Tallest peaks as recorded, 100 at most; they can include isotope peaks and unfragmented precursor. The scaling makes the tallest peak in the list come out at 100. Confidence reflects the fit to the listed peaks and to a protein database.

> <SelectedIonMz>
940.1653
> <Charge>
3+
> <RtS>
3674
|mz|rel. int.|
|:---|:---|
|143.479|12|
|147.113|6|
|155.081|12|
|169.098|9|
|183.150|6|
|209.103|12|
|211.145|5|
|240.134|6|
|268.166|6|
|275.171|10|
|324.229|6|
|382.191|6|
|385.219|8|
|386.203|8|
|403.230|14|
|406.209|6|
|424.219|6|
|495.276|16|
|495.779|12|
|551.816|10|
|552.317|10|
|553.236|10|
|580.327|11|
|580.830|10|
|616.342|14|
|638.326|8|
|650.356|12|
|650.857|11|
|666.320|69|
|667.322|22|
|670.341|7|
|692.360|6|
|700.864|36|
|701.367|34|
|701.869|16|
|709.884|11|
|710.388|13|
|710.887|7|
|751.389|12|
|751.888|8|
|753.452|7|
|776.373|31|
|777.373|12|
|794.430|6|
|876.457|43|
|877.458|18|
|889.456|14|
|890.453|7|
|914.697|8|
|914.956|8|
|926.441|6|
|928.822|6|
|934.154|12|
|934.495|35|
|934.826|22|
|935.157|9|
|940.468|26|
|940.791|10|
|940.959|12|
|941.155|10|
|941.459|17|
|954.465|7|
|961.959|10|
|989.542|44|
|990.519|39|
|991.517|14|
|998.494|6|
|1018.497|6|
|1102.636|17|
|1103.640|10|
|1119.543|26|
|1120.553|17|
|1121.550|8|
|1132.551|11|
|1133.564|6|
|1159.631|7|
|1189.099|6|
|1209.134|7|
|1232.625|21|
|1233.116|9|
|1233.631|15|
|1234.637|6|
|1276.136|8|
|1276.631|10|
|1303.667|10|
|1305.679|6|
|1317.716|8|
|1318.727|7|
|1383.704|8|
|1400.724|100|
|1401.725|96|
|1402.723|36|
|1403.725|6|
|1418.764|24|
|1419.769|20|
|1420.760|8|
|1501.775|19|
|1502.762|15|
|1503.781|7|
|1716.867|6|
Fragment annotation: nothing assigned
First choice: unidentified
Observed mass: 2817.474 Da

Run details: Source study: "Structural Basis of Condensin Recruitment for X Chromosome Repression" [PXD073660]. Species sampled: Caenorhabditis elegans. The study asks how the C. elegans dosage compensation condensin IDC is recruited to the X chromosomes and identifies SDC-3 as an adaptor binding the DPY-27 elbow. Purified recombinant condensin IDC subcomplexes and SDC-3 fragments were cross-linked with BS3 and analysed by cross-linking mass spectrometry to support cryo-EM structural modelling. Recorded for this sample: treatment: BS3 cross-linking; dose: 0.5 mM BS3; extract: in-gel trypsin digest of cross-linked bands. Enzymatic digestion was performed using trypsin. Measured on Orbitrap Ascend.